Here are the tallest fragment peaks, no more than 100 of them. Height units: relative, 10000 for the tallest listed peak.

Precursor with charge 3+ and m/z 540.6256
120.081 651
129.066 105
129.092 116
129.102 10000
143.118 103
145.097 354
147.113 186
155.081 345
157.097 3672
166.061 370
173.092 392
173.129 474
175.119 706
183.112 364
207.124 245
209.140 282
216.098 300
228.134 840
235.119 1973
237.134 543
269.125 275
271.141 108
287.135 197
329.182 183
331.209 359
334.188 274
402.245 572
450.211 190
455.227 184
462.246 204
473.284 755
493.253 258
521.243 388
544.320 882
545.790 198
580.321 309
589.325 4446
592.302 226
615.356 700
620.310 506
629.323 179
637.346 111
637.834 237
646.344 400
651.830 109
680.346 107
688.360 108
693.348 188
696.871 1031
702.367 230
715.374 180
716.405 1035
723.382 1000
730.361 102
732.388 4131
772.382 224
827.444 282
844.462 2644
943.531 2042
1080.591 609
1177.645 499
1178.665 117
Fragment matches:
129.07 AG internal
129.10 a2
145.10 AT-CO internal
155.08 AT-H2O internal
157.10 b2
173.09 AT internal
175.12 y1
207.12 PH-CO internal
209.14 HV-CO internal
216.10 TN internal
228.13 b3
235.12 PH internal
237.13 HV internal
269.13 ATN-H2O internal
271.14 AAAG internal
287.14 ATN internal
329.18 b4
331.21 y3
334.19 PHV internal
402.25 y4
450.21 TNPH internal
462.25 PHVQ internal
473.28 y5
544.32 y6
580.32 y12-H2O++
589.33 y12++
615.36 y7
637.35 y13-H2O++
637.83 y13-NH3++
646.34 y13++
688.36 y14-NH3++
696.87 y14++
716.41 y8
723.38 b16++
732.39 y15++
827.44 y9-NH3
844.46 y9
943.53 y10
1080.59 y11
1177.65 y12
Rank 1: GVATNPHVQTAAAAGVR
Match confidence: very high
Monoisotopic mass: 1618.8540 Da
Explained intensity: 89%
Cleavages seen: 14 of 16
Species: Nematostella vectensis
Neutral mass: 1618.855 Da

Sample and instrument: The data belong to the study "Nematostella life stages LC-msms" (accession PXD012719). The material is from Nematostella vectensis. Digested with trypsin. Data were collected with HCD fragmentation on Q Exactive.